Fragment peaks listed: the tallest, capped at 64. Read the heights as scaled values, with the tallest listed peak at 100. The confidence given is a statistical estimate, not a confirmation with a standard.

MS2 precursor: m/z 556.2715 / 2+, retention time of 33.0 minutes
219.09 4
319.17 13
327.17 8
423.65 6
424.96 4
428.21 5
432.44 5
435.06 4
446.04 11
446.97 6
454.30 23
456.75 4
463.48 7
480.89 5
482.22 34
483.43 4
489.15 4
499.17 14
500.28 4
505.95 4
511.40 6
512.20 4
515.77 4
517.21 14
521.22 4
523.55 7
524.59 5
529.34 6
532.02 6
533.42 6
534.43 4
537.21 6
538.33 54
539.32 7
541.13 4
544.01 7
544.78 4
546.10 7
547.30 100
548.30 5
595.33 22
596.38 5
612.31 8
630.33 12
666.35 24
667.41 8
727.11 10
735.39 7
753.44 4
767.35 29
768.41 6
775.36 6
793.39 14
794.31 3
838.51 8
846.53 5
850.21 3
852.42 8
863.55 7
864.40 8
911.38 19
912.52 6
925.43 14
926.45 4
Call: DASATAIYGSR
P(correct): 99%
Modifications: none
Chemical formula: C46H74N14O18
Mass error: -1.9 ppm
Intensity explained: 58%
Order not shown by the fragments: D1-A2, G9-R11
Annotation:
y3	319.17
y4	482.22
y5	595.33
y6	666.35
y7	767.35
y8	838.51
y9	925.43
b5	446.04
b6	517.21
b7	630.33
b8	793.39
y9-H2O²⁺	454.30
b4-H2O	327.17
b5-H2O	428.21
b6-H2O	499.17
b7-H2O	612.31
b8-H2O	775.36
p-H2O²⁺	547.30
b6-H2O+i	500.28
y5+i	596.38
y6+i	667.41
y7+i	768.41
b8+i	794.31
y9+i	926.45

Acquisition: The peptides result from digestion with trypsin. Spectra were acquired by CID fragmentation; the instrument was LTQ Orbitrap Velos. Fragment masses are of low resolution, good to about 0.5 m/z.